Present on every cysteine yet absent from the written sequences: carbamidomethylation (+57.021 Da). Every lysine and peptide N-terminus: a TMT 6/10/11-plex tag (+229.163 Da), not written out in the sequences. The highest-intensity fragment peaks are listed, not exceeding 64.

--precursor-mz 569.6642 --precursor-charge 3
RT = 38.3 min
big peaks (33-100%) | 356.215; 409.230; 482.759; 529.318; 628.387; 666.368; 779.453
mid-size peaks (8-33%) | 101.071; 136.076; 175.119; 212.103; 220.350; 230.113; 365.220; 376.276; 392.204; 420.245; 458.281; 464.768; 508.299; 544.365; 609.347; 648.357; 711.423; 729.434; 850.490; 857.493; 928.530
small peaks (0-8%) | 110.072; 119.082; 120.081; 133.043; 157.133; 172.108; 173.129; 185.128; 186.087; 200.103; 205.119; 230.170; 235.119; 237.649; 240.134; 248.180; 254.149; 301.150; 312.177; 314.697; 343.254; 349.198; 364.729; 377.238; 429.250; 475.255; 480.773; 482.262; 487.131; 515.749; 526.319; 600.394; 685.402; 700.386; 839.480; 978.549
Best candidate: LDAVTQAIGTVPHR
Match confidence: very strong
Could also be: none close
Mods: only the fixed ones | Calculated mass: 1705.9678 Da | Precursor mass error: +1.7 ppm | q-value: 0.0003 | Protein match: ABC transporter substrate-binding protein (E8L03_07745, A0ABX6NGJ1) | Organism: Oceanidesulfovibrio marinus | Residues the ladder does not order: none
Fragment matches: 101.071 is immonium Q; 110.072 is immonium H; 157.133 is int(AI-CO); 172.108 is int(QA-CO); 175.119 is y1; 185.128 is int(AI); 200.103 is int(QA); 205.119 is y3^2; 212.103 is int(TQ-H2O); 230.113 is int(TQ); 230.170 is intact tag; 235.119 is int(PH); 301.150 is int(TQA); 312.177 is y2; 343.254 is b1; 392.204 is y3-NH3; 409.230 is y3; 458.281 is b2; 480.773 is y9-H2O^2; 508.299 is y4; 529.318 is b3; 600.394 is a4; 609.347 is y5; 628.387 is b4; 648.357 is y6-H2O; 666.368 is y6; 711.423 is b5-H2O; 729.434 is b5; 779.453 is y7; 839.480 is b6-H2O; 850.490 is y8; 857.493 is b6; 928.530 is b7; 978.549 is y9

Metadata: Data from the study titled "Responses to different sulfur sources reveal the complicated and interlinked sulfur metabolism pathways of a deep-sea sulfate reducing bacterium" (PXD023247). This sample is of Oceanidesulfovibrio marinus origin. Recorded for this sample: run type: fraction series; strain: CS1; material: cells. Digested with trypsin. The instrument was Q Exactive Plus, and the fragmentation method was HCD.